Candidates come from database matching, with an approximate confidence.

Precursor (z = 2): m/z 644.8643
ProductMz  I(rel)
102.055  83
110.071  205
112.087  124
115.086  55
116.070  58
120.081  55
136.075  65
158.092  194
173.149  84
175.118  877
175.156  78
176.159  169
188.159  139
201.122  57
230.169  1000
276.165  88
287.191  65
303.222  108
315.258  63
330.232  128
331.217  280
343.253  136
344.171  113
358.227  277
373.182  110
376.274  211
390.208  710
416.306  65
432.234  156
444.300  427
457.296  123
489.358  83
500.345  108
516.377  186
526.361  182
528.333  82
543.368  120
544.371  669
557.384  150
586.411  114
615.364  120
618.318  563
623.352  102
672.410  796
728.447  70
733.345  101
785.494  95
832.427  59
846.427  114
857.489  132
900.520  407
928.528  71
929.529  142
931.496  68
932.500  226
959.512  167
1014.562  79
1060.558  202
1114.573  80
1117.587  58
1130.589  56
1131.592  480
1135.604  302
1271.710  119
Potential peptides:
1) [+229.1629]-QVASLEAWR	99%
Chemical formula: C55[13C]4H94N15[15N]O16
Theoretical neutral mass: 1287.7138 Da
Error: +0.2 ppm
Share of listed intensity explained: 29%
Backbone bonds with an ion: 8 of 8
Protein match: Uncharacterized protein (NEMVEDRAFT_v1g163197, A7RVK5)
Location: 880-888
Organism: Nematostella vectensis
Residues the ladder does not order: none
Peak annotations: imm E at 102.055, imm R-17 at 112.087, y(1)-17 at 158.092, y(1) at 175.118, whole tag at 230.169, a(1) at 330.232, y(2)-17 at 344.171, b(1) at 358.227, y(3) at 432.234, b(2) at 457.296, b(3) at 528.333, b(4) at 615.364, b(5) at 728.447, y(7) at 832.427, b(6) at 857.489, b(7) at 928.528, y(8) at 931.496

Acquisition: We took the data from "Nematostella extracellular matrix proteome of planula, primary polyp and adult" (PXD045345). This one is from Nematostella vectensis. Enzyme used for proteolysis: trypsin. Source instrument: Q Exactive.